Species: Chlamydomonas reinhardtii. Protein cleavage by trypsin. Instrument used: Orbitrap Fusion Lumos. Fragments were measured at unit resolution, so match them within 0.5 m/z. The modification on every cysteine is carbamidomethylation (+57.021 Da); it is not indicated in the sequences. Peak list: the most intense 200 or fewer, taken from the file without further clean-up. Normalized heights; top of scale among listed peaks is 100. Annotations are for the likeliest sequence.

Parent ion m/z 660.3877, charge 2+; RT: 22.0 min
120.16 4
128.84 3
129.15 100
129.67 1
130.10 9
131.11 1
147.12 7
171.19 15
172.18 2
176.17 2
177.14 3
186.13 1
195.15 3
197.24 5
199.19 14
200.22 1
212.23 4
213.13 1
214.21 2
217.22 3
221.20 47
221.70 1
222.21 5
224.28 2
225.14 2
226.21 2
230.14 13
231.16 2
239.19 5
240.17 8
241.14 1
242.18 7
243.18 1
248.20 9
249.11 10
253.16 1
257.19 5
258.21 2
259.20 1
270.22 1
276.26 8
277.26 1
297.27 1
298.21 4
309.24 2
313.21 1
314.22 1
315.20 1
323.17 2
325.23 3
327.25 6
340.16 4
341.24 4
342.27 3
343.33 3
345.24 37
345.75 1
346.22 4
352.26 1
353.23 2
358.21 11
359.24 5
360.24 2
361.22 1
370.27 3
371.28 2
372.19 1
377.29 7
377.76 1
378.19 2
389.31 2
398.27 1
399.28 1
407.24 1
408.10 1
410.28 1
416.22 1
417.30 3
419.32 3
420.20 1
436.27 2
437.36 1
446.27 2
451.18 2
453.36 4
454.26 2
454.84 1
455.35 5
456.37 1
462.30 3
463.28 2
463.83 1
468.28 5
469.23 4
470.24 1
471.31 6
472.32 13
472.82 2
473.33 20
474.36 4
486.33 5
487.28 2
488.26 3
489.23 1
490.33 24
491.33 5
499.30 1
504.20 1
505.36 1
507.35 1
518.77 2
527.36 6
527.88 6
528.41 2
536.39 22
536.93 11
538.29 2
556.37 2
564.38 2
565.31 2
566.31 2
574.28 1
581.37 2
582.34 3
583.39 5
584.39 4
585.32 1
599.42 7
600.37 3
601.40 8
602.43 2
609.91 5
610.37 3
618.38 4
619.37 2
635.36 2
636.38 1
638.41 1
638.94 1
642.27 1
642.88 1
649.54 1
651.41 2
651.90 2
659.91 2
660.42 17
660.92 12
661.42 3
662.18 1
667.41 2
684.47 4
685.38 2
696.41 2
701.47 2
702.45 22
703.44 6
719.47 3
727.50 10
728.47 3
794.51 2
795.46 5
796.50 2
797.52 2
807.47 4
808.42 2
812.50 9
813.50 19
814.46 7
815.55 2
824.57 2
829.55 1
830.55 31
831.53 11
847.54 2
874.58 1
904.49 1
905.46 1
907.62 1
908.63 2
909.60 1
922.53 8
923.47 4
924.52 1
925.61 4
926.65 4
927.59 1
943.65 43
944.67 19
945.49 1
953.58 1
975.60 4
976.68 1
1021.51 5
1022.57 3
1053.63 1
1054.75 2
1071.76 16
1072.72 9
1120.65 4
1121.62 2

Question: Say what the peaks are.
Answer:
- y1 +K, 147.12
- y2 +T, 248.20
- y3 +P, 345.24
- y5 +QK, 601.40
- y6 +T, 702.45
- y7 +Q, 830.55
- y8 +I, 943.65
- y9 +K, 1071.76
- y9++, 536.39
- b2 +TF, 249.11
- b3 +K, 377.29
- b4 +I, 490.33
- b5 +Q, 618.38
- b6 +T, 719.47
- b7 +Q, 847.54
- b8 +K, 975.60
- y1-H2O, 129.15
- y2-H2O, 230.14
- y3-H2O, 327.25
- y4-H2O, 455.35
- y5-H2O, 583.39
- y6-H2O, 684.47
- y7-H2O, 812.50
- y7-NH3, 813.50
- y8-H2O, 925.61
- b4-H2O, 472.32
- b6-H2O, 701.47
- a2, 221.20
- a4, 462.30
- y4 or b4-NH3, 473.33
- imm(F), 120.16
- b4 13C, 491.33
- y5 13C, 602.43
- b5 13C, 619.37
- y6 13C, 703.44
- y7-NH3 13C, 814.46
- y7 13C, 831.53
- y8 13C, 944.67
- b8 13C, 976.68

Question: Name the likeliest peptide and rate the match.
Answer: TFKIQTQKPTK
Conf.: almost certain, 99%
Alternatives: nothing close